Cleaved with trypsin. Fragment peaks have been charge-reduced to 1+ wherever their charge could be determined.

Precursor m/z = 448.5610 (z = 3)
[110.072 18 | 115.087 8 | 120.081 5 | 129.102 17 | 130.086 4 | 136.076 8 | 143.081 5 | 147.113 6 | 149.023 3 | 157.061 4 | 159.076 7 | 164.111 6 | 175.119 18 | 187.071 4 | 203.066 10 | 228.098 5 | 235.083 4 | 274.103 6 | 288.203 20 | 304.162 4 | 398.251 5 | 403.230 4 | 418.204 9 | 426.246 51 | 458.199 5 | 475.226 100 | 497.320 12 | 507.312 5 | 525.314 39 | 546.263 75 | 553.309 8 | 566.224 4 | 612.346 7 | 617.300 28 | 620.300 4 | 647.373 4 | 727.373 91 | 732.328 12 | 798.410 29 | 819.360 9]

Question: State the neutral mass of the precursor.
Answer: 1342.661 Da, obtained as 3 × (m/z − 1.00728).

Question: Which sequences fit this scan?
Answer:
- RPTAVSDAAGNER, probability 99%

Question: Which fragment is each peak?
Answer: 175.119 = y1 +R, 304.162 = y2 +E, 418.204 = y3 +N, 475.226 = y4 +G, 546.263 = y5 +A, 617.300 = y6 +A, 732.328 = y7 +D, 819.360 = y8 +S, 426.246 = b4, 525.314 = b5 +V, 612.346 = b6 +S, 727.373 = b7 +D, 798.410 = b8 +A, 458.199 = y4-NH3, 398.251 = a4, 497.320 = a5, 115.087 = internal-AA-CO, 143.081 = internal-AA, 159.076 = internal-DA-CO, 187.071 = internal-DA, 203.066 = internal-SD, 274.103 = internal-SDA

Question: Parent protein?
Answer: Uncharacterized protein LOC104238306 (LOC104238306, A0A1U7XWR8, Nicotiana sylvestris), residues 149 to 161.

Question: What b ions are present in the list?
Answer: b4, b5, b6, b7 and b8.